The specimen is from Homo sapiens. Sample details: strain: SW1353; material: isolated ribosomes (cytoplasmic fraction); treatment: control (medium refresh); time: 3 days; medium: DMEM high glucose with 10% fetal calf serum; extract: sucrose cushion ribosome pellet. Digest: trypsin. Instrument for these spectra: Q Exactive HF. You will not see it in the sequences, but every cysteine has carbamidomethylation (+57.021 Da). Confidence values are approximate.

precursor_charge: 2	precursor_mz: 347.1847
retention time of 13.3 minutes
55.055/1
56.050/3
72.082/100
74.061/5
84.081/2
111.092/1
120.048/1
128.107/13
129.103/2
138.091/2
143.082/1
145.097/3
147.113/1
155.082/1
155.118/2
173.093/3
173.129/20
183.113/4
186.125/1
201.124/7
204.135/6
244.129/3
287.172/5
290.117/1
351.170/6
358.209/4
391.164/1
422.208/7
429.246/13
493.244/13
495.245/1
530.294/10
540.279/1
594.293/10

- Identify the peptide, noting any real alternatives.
  VTAAM[+15.9949]GK (confidence 0.99)

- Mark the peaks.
  imm(V) at 72.08 | imm(T) at 74.06 | imm(K-NH3) at 84.08 | y(1)-H2O at 129.10 | internal-AA at 143.08 | internal-TA-CO at 145.10 | y(1) at 147.11 | internal-TA-H2O at 155.08 | internal-TA at 173.09 | a(2) at 173.13 | b(2)-H2O at 183.11 | y(2)-H2O at 186.13 | b(2) at 201.12 | y(2) at 204.14 | internal-TAA at 244.13 | y(3)-CH4SO at 287.17 | internal-AAM[+15.9949] at 290.12 | y(3) at 351.17 | y(4)-CH4SO at 358.21 | internal-TAAM[+15.9949] at 391.16 | y(4) at 422.21 | y(5)-CH4SO at 429.25 | y(5) at 493.24 | y(6)-CH4SO at 530.29 | y(6) at 594.29

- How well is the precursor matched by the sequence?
  Calculated m/z: 347.1836; error: +3.1 ppm.

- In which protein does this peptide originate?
  Large ribosomal subunit protein eL27 (RPL27, P61353), residues 53 to 59.

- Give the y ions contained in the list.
  y1, y2, y3, y4, y5 and y6.